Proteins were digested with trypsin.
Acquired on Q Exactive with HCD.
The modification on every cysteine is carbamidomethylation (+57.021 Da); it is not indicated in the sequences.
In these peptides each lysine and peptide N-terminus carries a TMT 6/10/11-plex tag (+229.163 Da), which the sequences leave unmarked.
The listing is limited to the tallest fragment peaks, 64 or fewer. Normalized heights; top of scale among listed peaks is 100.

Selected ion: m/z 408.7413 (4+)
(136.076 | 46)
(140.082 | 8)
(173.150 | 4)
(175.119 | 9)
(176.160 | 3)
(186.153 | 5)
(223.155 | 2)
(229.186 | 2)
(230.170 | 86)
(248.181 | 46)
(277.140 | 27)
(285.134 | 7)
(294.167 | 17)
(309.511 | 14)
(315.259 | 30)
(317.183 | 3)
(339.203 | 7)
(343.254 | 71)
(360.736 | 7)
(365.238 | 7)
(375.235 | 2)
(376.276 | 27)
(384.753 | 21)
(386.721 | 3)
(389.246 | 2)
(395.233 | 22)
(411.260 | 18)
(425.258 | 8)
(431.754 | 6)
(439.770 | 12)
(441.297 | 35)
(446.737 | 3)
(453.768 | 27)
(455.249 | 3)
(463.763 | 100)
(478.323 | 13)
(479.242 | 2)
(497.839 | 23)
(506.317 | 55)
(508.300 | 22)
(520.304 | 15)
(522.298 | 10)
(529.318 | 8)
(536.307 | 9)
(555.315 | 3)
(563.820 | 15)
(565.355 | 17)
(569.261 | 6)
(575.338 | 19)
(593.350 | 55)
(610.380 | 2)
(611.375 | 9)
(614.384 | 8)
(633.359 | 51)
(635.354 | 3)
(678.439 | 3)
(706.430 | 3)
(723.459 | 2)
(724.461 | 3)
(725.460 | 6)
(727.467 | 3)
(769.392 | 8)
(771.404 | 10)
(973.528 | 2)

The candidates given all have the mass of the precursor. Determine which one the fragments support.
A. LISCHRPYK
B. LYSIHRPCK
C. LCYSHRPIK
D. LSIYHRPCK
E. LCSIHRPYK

(B)
A count of matched b and y ions gives 2 for A, 13 for B, 3 for C, 9 for D and 2 for E.

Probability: 0.99
Fragment assignments: 463.763 = y_5++, 230.170 = whole tag, 343.254 = b_1+, 506.317 = b_2+, 593.350 = b_3+, 633.359 = y_3+, 136.076 = Imm-Y, 315.259 = a_1+, 376.276 = y_1+, 395.233 = y_4++, 575.338 = b_3-H2O+, 294.167 = internal HR, 565.355 = a_3+, 520.304 = y_6++, 563.820 = y_7++, 309.511 = y_5+++, 478.323 = a_2+, 536.307 = y_2+, 386.721 = y_4-NH3++, 678.439 = a_4+, 317.183 = y_3++, 706.430 = b_4+, 455.249 = y_5-NH3++